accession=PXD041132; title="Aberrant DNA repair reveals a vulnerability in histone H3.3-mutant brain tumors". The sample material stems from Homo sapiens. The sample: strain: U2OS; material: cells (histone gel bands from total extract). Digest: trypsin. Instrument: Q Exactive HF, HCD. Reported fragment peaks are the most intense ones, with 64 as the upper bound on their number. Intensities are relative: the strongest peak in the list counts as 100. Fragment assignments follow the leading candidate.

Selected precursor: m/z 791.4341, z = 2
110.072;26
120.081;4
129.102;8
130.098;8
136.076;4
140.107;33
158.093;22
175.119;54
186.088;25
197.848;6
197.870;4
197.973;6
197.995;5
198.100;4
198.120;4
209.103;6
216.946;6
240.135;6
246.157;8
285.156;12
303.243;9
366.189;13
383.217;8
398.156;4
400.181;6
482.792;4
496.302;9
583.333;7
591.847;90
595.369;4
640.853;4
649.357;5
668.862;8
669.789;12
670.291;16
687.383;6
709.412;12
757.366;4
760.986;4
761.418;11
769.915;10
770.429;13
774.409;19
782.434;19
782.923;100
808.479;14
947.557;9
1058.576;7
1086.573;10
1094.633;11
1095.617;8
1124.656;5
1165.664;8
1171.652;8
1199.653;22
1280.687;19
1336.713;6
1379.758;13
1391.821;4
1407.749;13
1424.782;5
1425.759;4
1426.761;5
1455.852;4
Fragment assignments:
782.923  precursor-NH3^2
591.847  y10^2
175.119  y1
110.072  Imm-H
186.088  b2
1199.653  b11
158.093  a2
782.434  precursor-H2O^2
1280.687  y11-NH3
808.479  y7
1379.758  y12-NH3
366.189  y3-NH3
1407.749  b13
285.156  b3
709.412  y6
1094.633  y9-NH3
1086.573  b10
947.557  y8-NH3
496.302  y4
246.157  y2
668.862  b12^2
383.217  y3
1165.664  y10-NH3
1058.576  a10
583.333  y10-NH3^2
1336.713  b12
209.103  internal HA
400.181  b4
649.357  y11^2
595.369  y5
120.081  Imm-F
640.853  y11-NH3^2
757.366  b7-NH3
482.792  y8^2
Proposed peptide: NAVDAFRVNVIHAR
ID confidence: 0.99
Modified residues: none | Formula: C69H112N24O19 | Theoretical neutral mass: 1580.8536 Da | Bonds covered: 11 of 13 | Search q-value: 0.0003 | Protein: AP-2 complex subunit mu (AP2M1, Q96CW1) | Precursor neutral mass: 1580.854 Da